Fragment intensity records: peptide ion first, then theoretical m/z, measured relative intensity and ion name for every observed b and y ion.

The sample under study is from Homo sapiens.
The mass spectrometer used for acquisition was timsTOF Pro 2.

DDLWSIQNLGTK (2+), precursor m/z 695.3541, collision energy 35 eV
860.484  100 y8
660.367  60 y6
773.452  59 y7
530.225  53 b4
532.309  48 y5
344.145  36 b3
305.182  27 y3
418.266  27 y4
1046.563  18 y9
617.257  16 b5
730.341  16 b6
231.061  13 b2
1159.647  11 y10
1085.526  6 b9
972.442  5 b8

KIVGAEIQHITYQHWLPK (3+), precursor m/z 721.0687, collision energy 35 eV
960.510  100 y16++
488.782  91 b9++
910.976  84 y15++
1017.052  70 y17++
593.324  65 y9++
543.329  57 y4
536.782  54 y8++
244.166  52 y2
398.276  52 b4
595.848  52 b11++
598.356  51 b6
1481.811  49 b13
357.250  44 y3
959.520  43 b16++
902.978  40 b15++
341.255  37 b3
680.388  37 y5
1072.557  36 y8
545.324  28 b10++
711.440  27 b7
808.446  26 y6
741.409  24 b13++
1185.641  22 y9
971.510  21 y7
1190.689  12 b11
469.313  11 b5
976.557  11 b9
839.499  10 b8

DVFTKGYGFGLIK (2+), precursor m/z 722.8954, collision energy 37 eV
648.335  100 b6
854.477  98 y8
797.456  91 y7
811.398  83 b7
982.572  53 y9
634.392  49 y6
430.302  43 y4
1083.620  42 y10
463.219  19 b4

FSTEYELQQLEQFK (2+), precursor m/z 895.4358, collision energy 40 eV
551.282  100 y4
1325.674  86 y10
294.181  81 y2
465.198  81 b4
792.425  58 y6
664.366  56 y5
1033.568  51 y8
1239.589  49 b10
998.447  35 b8
1643.759  30 b13
1162.610  26 y9
628.261  23 b5

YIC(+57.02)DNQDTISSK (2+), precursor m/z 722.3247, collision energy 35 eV
321.177  100 y3
552.212  93 b4
650.336  89 y6
778.394  89 y7
1167.495  83 y10
892.437  76 y8
1007.464  63 y9
277.155  52 b2
1123.472  52 b9
535.309  48 y5
434.261  24 y4
1210.505  24 b10
437.185  22 b3

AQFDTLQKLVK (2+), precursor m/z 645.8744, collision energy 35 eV
829.551  100 y7
1091.646  80 y9
246.181  62 y2
944.578  62 y8
359.265  56 y3
728.503  46 y6
932.484  38 b8
1144.636  38 b10
1045.568  37 b9
615.419  28 y5
487.360  15 y4
804.389  15 b7

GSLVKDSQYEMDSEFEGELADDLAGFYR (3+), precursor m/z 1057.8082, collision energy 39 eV
613.309  100 y5
1140.568  70 y10
1166.002  70 b21++
1178.999  70 y20++
542.272  62 y4
1027.484  60 y9
677.303  57 b12++
956.447  53 y8
1223.516  50 b22++
485.251  48 y3
1016.428  47 b18++
1108.489  47 b20++
866.397  46 y15++
338.182  43 y2
554.269  43 b10++
1440.631  42 b13
485.308  37 b5
357.213  33 b4
923.396  33 b16++
815.426  31 b8
978.489  31 b9
1417.621  31 b26++
785.341  28 b14++
1032.946  28 y18++
1455.675  28 y13
801.875  27 y14++
726.393  26 y6
1072.970  26 b19++
1280.058  26 b23++
858.875  24 b15++
1315.576  24 b24++
663.820  23 y12++
841.420  23 y7
687.367  22 b7
909.913  22 y16++
1107.532  22 b10
1344.087  22 b25++
1269.611  18 y11
728.341  12 y13++
570.788  11 y10++
600.335  11 b6
635.309  11 y11++
951.907  11 b17++
1326.632  11 y12
1353.599  11 b12
1602.743  11 y14